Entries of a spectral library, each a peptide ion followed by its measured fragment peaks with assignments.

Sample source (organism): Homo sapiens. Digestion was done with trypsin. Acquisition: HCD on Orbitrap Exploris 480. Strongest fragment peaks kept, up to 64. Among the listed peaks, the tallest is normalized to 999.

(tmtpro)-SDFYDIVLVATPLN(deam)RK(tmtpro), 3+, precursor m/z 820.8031
[110.071, 94] [120.081, 408][imm. F] [136.075, 210][imm. Y] [138.055, 55] [159.091, 87]
[175.119, 120] [183.149, 61] [185.164, 50][internal IV-28] [213.159, 67][internal IV] [230.170, 214]
[233.180, 111] [279.097, 82][internal YD] [304.214, 114][y_2^2] [305.214, 287][whole tag] [323.224, 229]
[361.727, 60][y_3^2] [388.288, 114] [392.246, 63][b_1] [418.298, 61] [440.282, 62]
[451.319, 301][y_1] [466.719, 73] [507.273, 184][b_2] [523.260, 187] [564.402, 52]
[572.794, 126] [590.394, 88][y_2-17] [607.421, 206][y_2] [654.341, 259][b_3] [658.912, 54][y_9^2]
[704.437, 45][y_3-18] [705.421, 120][y_3-17] [706.893, 107] [722.449, 175][y_3] [789.406, 45][a_4]
[817.406, 76][b_4] [903.510, 48] [904.520, 50] [915.556, 102][y_5-17] [932.430, 999][b_5]
[932.583, 325][y_5] [989.605, 56] [1006.048, 47] [1014.551, 50] [1015.051, 84]
[1016.603, 50][y_6-17] [1033.631, 218][y_6] [1045.514, 411][b_6] [1087.642, 53][y_7-17] [1104.669, 410][y_7]
[1130.642, 48] [1142.123, 94] [1144.579, 286][b_7] [1150.135, 77] [1150.635, 278]
[1203.735, 242][y_8] [1257.669, 117][b_8] [1316.822, 238][y_9] [1356.737, 56][b_9] [1357.736, 69][b_9 isotope]
[1373.854, 45] [1415.884, 157][y_10] [1644.000, 58][y_12] [2148.174, 49]
Certainty: very strong, 99%

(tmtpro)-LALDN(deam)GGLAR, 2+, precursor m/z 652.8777
[110.071, 27] [112.087, 20][imm. R-17] [114.066, 29] [115.086, 20] [116.070, 22]
[120.080, 38] [158.092, 57][y_1-17] [175.118, 265][y_1] [228.134, 31][internal GGL] [229.129, 94][y_2-17]
[230.077, 18][internal N(deam)GG] [230.170, 108] [232.176, 34] [233.180, 41] [246.155, 35][y_2]
[299.171, 20][internal GGLA] [305.214, 109][whole tag] [323.224, 46] [388.287, 19] [390.303, 64][a_1]
[416.261, 18][y_4] [418.297, 146][b_1] [440.282, 19] [451.319, 46] [456.255, 30][y_5-17]
[473.282, 999][y_5] [486.802, 39] [489.334, 112][b_2] [499.260, 20] [538.351, 18]
[542.303, 62] [570.298, 63] [571.280, 34][y_6-17] [588.308, 507][y_6] [602.418, 62][b_3]
[643.872, 22][precursor-18^2] [686.308, 20][y_7-17] [703.335, 48][y_7] [717.445, 150][b_4] [724.897, 17]
[735.456, 35] [816.420, 43][y_8] [832.471, 141][b_5] [887.455, 141][y_9] [889.495, 24][b_6]
[946.514, 175][b_7] [1000.541, 34] [1031.601, 27][a_8] [1057.562, 18] [1059.599, 42][b_8]
[1072.574, 26] [1075.586, 41] [1126.588, 71] [1129.594, 31] [1131.606, 35]
[1132.605, 65] [1143.611, 216] [1144.610, 514] [1147.621, 179] [1149.630, 406]
[1172.607, 16] [1173.609, 27] [1174.611, 28] [1178.620, 17]
Certainty: very strong, 99%